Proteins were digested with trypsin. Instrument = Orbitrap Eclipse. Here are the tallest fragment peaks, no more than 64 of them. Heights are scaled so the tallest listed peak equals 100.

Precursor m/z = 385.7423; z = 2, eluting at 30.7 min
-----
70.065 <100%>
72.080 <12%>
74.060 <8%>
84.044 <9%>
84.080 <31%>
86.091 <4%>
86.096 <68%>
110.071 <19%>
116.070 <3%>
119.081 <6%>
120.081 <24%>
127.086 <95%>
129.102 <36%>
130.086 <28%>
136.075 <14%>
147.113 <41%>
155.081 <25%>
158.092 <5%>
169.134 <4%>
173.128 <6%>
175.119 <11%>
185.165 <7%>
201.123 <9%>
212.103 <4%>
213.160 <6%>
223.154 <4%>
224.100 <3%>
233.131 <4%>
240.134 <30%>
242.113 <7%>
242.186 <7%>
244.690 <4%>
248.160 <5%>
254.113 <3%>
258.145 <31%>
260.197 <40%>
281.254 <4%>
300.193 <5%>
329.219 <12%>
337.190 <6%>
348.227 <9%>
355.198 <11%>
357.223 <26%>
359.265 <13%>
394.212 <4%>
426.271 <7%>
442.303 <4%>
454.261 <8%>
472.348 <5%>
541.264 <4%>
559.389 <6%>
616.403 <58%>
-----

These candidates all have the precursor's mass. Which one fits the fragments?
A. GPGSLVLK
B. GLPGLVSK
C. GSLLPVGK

Best fit: A
Count of matched b and y ions: 7 for A, 1 for B and 2 for C.

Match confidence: high
Fragment ions: 70.065 -> imm. P, 127.086 -> a2, 86.096 -> imm. L/I, 616.403 -> y6, 147.113 -> y1, 260.197 -> y2, 129.102 -> y1-H2O, 84.080 -> imm. K-NH3, 258.145 -> internal GSL, 240.134 -> internal GSL-H2O, 130.086 -> y1-NH3, 155.081 -> b2, 359.265 -> y3, 72.080 -> imm. V, 355.198 -> internal PGSL, 348.227 -> y7-H2O 2+, 201.123 -> internal SL, 242.186 -> y2-H2O, 185.165 -> internal LV-CO, 242.113 -> internal PGS, 213.160 -> internal LV, 173.128 -> internal SL-CO, 300.193 -> y6-NH3 2+, 472.348 -> y4, 394.212 -> b5-H2O, 212.103 -> b3